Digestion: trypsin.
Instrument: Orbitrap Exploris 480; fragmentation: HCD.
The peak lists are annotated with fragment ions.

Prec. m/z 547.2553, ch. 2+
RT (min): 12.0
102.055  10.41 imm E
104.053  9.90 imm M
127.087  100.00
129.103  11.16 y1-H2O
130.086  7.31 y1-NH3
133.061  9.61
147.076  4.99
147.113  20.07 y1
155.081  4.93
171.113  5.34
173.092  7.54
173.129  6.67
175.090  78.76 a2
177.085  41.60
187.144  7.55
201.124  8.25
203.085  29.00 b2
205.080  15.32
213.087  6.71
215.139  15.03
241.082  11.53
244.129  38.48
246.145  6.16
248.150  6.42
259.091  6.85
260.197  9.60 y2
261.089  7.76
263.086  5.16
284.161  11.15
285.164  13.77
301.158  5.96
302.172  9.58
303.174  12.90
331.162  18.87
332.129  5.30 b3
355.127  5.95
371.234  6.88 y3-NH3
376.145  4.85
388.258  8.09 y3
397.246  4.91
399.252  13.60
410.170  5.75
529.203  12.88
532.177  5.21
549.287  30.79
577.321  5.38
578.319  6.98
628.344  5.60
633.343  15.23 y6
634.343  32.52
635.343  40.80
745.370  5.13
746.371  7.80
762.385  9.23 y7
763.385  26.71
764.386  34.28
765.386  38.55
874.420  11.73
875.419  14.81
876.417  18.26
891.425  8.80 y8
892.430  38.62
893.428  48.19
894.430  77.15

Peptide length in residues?
10 residues in total.

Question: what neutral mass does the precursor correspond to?
1092.496 Da. Working: subtract the proton mass 1.00728 from the m/z, then multiply by 2.

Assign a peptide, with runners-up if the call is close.
AMEEGGMQIK
Confidence: 99%

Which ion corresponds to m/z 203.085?
Ion: b2. m/z: 203.085. Corresponds to the first 2 residues (AM), charge 1+.

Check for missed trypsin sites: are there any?
None present.

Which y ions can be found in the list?
y1, y2, y3, y6, y7 and y8.

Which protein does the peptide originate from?
Uncharacterized protein (SAMN02745218_01506, A0A1M4Z2Q6, Desulfofundulus australicus), residues 56 to 65.